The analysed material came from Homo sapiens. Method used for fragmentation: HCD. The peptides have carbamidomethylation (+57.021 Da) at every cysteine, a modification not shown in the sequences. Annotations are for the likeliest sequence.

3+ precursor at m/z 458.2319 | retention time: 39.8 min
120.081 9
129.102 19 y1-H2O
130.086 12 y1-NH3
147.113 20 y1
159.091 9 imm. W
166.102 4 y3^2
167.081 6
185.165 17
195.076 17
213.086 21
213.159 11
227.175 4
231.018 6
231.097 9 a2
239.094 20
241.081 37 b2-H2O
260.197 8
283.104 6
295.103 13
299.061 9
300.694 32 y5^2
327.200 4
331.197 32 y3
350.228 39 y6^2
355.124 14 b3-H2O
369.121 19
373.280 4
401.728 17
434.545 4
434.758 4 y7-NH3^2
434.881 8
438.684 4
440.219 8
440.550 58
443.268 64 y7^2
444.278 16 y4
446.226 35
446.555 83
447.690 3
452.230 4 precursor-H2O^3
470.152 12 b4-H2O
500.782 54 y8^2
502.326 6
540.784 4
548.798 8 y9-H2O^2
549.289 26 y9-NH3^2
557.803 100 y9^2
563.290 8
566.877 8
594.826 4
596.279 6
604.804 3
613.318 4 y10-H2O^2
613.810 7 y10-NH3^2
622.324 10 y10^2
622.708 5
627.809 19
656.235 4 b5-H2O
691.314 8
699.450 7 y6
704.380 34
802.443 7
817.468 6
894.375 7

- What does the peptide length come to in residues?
  Residue count: 11.

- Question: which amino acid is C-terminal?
  Lysine, i.e. K.

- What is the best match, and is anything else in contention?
  EENDWVRLPSK
Estimated confidence: 99%

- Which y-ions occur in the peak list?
  y1, y3, y4, y5, y6, y7, y8, y9 and y10.

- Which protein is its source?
  Protein canopy homolog 3 (CNPY3, Q9BT09), residues 38 to 48.